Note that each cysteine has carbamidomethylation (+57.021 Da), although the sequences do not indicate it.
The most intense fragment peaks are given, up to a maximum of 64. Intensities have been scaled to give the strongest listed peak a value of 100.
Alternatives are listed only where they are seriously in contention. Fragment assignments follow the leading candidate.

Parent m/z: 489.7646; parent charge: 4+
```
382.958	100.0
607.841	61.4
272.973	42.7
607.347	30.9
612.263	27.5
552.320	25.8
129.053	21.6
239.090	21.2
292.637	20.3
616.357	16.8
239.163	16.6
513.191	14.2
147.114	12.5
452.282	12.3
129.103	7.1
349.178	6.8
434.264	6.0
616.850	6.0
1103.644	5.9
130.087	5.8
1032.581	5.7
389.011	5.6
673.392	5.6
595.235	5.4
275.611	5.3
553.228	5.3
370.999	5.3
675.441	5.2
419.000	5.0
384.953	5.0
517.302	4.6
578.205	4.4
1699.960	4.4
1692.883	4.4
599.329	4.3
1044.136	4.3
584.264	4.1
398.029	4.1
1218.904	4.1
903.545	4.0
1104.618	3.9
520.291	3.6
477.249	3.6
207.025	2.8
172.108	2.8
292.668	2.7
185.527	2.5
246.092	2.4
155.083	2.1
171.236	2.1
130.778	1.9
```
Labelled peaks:
129.10	y1-18
130.09	y1-17
147.11	y1
434.26	y4
452.28	y8(2+)
513.19	b4
552.32	y10(2+)
584.26	a5
595.24	b5-17
607.35	y11-18(2+)
607.84	y11-17(2+)
612.26	b5
616.36	y11(2+)
675.44	y6
903.55	y8
1032.58	y9
1103.64	y10
Proposed sequence: NM[Oxidation]HNVLQAELDKLTSVK
Chance of being right: 0.99
Elemental formula: C83H142N24O28S; Intensity explained: 43%; Bond coverage: 9 of 16; Source protein: Centromere protein F (CENPF, P49454); Species: Homo sapiens; Precursor neutral mass: 1955.029 Da

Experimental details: Sample species: Homo sapiens. Protease for the digest: trypsin. Which fragmentation method? HCD.